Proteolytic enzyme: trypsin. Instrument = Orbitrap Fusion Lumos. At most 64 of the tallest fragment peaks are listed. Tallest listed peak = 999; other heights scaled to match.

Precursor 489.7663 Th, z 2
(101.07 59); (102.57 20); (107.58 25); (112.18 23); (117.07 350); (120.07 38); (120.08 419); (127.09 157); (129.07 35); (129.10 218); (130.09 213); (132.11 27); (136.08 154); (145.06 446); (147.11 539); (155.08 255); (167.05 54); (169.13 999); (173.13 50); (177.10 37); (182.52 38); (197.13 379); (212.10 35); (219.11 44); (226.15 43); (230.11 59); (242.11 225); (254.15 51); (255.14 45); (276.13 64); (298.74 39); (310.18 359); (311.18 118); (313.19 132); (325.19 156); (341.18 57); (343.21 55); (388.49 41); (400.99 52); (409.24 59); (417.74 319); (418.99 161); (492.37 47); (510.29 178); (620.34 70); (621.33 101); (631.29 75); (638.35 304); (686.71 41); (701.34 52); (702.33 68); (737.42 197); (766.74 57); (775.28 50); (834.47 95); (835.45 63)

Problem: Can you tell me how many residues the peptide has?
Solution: Residue count: 9.

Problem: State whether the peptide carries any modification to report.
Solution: No, none to report.

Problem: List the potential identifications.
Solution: SGPVQTVYK
Confidence in the match: almost certain

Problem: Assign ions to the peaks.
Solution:
  169.13 internal PV-CO
  147.11 y1
  145.06 b2
  197.13 internal PV
  310.18 y2
  117.07 a2
  417.74 y7++
  638.35 y5
  155.08 internal GP
  242.11 b3
  129.10 y1-H2O
  130.09 y1-NH3
  737.42 y6
  510.29 y4
  127.09 internal GP-CO
  325.19 internal PVQ
  136.08 imm Y
  313.19 a4
  621.33 y5-NH3
  834.47 y7
  620.34 y5-H2O
  101.07 imm Q
  230.11 internal QT
  409.24 y3
  341.18 b4
  254.15 internal GPV
  212.10 internal QT-H2O

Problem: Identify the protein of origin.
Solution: Lamina associated protein 2-beta isoform (tmpo.L, O73766), residues 254 to 262; it is shared, with other genes numbering 4.

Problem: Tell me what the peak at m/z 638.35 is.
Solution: That's y5 at m/z 638.35, in other words the last 5 residues (QTVYK), charge 1+.

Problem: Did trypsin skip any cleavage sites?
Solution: No.

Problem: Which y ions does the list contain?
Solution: y1, y2, y3, y4, y5, y6 and y7.